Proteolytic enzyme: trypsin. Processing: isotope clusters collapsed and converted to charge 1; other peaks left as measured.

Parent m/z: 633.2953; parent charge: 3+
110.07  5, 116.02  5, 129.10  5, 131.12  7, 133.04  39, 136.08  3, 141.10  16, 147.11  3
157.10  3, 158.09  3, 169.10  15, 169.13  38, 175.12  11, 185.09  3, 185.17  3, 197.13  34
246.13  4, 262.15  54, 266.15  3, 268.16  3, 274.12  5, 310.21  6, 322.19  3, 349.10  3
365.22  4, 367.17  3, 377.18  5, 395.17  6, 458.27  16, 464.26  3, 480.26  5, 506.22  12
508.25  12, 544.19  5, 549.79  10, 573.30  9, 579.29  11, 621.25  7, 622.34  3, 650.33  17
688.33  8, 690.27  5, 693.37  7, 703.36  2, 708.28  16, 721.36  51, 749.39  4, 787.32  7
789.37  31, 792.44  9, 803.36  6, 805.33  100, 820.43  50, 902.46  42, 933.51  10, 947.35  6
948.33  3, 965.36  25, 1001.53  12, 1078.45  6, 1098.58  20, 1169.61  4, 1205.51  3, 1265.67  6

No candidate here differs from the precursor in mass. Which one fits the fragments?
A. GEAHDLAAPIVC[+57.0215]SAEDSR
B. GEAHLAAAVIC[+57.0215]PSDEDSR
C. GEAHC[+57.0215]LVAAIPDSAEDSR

Pick B, GEAHLAAAVIC[+57.0215]PSDEDSR. The b and y ions that match come to 5 for A, 16 for B and 5 for C.

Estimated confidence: confident
Fragment matches: 175.12 is y1 | 262.15 is y2 | 377.18 is y3 | 506.22 is y4 | 621.25 is y5 | 708.28 is y6 | 805.33 is y7 | 965.36 is y8 | 1078.45 is y9 | 395.17 is b4 | 508.25 is b5 | 579.29 is b6 | 650.33 is b7 | 721.36 is b8 | 820.43 is b9 | 933.51 is b10 | 158.09 is y1-NH3 | 690.27 is y6-H2O | 787.32 is y7-H2O | 947.35 is y8-H2O | 948.33 is y8-NH3 | 703.36 is b8-H2O | 367.17 is a4 | 480.26 is a5 | 693.37 is a8 | 792.44 is a9 | 157.10 is int PS-CO | 185.09 is int PS | 246.13 is int IC[+57.0215]-CO | 274.12 is int IC[+57.0215] | 322.19 is int AHL | 544.19 is int PSDED | 110.07 is immonium H | 133.04 is immonium C(cam)